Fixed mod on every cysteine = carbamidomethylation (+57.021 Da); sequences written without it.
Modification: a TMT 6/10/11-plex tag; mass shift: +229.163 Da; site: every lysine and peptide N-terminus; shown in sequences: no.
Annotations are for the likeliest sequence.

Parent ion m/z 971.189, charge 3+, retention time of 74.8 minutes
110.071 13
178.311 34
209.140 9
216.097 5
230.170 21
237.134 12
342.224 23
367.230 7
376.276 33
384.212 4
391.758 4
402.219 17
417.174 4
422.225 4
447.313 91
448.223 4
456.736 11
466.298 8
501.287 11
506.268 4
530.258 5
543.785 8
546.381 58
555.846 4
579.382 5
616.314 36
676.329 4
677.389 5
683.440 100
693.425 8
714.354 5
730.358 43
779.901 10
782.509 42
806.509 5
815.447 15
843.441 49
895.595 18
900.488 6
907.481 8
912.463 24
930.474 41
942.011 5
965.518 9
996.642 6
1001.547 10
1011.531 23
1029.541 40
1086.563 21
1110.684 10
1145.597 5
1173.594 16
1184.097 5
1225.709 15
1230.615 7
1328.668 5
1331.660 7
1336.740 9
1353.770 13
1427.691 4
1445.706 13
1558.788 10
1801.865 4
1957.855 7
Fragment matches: 683.440 -> y4, 447.313 -> y2, 546.381 -> y3, 843.441 -> b6, 730.358 -> b5, 782.509 -> y5, 930.474 -> b7, 1029.541 -> b8, 616.314 -> b4, 376.276 -> y1, 912.463 -> b7-H2O, 342.224 -> y4²⁺, 1011.531 -> b8-H2O, 1086.563 -> b9, 230.170 -> cleaved tag, 895.595 -> y6, 402.219 -> b2, 1173.594 -> b10, 815.447 -> a6, 1225.709 -> y9, 1445.706 -> b13, 1353.770 -> y10, 110.071 -> Imm-H, 237.134 -> int. VH, 501.287 -> b3, 1558.788 -> b14, 1001.547 -> a8, 1110.684 -> y8, 1336.740 -> y10-NH3, 209.140 -> int. VH-CO, 965.518 -> parent-NH3³⁺, 1230.615 -> b11, 1331.660 -> b12, 996.642 -> y7, 677.389 -> y10²⁺, 216.097 -> int. TN, 1145.597 -> a10, 942.011 -> y16²⁺, 391.758 -> y5²⁺, 555.846 -> y8²⁺, 384.212 -> b2-H2O, 1801.865 -> b16, 1427.691 -> b13-H2O
Plausible peptides:
1) GDVN(deam)NISVGSGTNIQDNTLVHVAK: 98%
Matched intensity: 85%; Protein's organism: Arabidopsis thaliana; Residues the ladder does not order: G1-D2

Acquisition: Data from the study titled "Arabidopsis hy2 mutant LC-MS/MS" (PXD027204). The sample was sourced from Arabidopsis thaliana. Digest: trypsin. Mass spectrometer: Orbitrap Fusion Lumos. Fragmentation method: HCD.